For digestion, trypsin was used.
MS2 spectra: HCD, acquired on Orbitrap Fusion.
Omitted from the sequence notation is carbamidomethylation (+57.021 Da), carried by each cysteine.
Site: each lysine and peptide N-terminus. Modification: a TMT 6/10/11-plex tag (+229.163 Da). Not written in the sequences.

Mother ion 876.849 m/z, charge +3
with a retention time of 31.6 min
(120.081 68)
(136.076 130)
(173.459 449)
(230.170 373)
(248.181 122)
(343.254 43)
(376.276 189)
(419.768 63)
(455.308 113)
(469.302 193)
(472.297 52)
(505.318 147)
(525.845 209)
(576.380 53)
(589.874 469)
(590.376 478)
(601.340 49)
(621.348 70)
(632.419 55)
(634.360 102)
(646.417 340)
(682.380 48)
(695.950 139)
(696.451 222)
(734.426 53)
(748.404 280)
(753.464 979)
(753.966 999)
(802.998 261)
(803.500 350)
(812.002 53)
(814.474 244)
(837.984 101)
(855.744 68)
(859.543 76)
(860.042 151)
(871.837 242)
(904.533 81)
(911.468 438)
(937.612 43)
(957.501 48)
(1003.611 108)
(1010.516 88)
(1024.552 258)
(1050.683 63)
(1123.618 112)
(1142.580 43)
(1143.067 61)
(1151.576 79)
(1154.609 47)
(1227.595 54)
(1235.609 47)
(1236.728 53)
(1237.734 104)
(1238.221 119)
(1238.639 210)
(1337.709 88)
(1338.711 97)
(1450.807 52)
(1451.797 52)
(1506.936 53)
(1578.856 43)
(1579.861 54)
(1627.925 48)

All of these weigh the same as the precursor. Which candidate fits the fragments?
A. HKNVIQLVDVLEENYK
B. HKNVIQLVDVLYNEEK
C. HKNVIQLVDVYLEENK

B, that is, HKNVIQLVDVLYNEEK.

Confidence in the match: confident, 99%
Ions assigned: [(136.076, "Y immonium"), (230.170, "whole tag"), (376.276, "y1"), (419.768, "b3^2"), (469.302, "b4^2"), (505.318, "y2"), (525.845, "b5^2"), (589.874, "b6^2"), (590.376, "b6^2+i"), (634.360, "y3"), (646.417, "b7^2"), (695.950, "b8^2"), (696.451, "b8^2+i"), (748.404, "y4"), (753.464, "b9^2"), (753.966, "b9^2+i"), (802.998, "b10^2"), (803.500, "b10^2+i"), (859.543, "b11^2"), (860.042, "b11^2+i"), (911.468, "y5"), (1024.552, "y6"), (1050.683, "b5"), (1123.618, "y7"), (1238.639, "y8"), (1337.709, "y9"), (1338.711, "y9+i"), (1450.807, "y10"), (1578.856, "y11"), (1579.861, "y11+i")]